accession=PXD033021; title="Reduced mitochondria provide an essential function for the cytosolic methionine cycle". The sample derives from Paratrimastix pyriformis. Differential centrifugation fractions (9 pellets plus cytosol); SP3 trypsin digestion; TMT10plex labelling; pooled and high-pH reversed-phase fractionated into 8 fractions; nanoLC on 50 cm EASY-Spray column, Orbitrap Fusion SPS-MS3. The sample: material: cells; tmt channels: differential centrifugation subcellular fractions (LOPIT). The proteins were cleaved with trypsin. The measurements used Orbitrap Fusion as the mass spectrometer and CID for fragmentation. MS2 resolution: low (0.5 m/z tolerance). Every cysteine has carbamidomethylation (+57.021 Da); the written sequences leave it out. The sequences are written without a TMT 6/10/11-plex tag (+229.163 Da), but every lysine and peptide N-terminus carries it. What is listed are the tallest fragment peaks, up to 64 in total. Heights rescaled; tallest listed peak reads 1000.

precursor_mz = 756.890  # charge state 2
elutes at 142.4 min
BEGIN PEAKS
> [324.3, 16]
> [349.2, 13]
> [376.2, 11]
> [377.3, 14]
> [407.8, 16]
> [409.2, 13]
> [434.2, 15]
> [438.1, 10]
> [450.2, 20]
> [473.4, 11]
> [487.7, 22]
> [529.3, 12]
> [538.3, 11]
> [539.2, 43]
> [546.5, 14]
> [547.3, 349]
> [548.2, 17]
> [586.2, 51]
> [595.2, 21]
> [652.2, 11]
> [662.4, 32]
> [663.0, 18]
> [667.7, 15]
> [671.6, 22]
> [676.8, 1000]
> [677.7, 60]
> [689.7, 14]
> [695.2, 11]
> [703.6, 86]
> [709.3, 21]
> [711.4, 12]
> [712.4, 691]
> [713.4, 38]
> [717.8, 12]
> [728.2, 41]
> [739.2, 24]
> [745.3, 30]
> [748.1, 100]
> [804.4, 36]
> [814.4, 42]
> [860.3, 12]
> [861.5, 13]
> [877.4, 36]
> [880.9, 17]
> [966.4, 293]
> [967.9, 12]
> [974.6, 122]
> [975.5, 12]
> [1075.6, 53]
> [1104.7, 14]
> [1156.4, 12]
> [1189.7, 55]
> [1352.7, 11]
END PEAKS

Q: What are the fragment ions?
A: {"539.2": "y5", "709.3": "y7 +GL", "966.4": "y9 +PC", "547.3": "b3 +FGL", "804.4": "b5 +PC", "861.5": "b6 +G", "974.6": "b7 +L", "1075.6": "b8 +T", "1189.7": "b9 +N", "1352.7": "b10 +Y", "748.1": "precursor-H2O 2+", "548.2": "b3 M+1", "975.5": "b7 M+1"}

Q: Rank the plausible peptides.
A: FGLPCGLTNYAA (prob. 99%)

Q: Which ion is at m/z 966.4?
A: Ion y9 is the peak at m/z 966.4: the last 9 residues (PCGLTNYAA), charge 1+.

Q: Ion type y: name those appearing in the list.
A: y5, y7 and y9.

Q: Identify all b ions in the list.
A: b3, b5, b6, b7, b8, b9 and b10.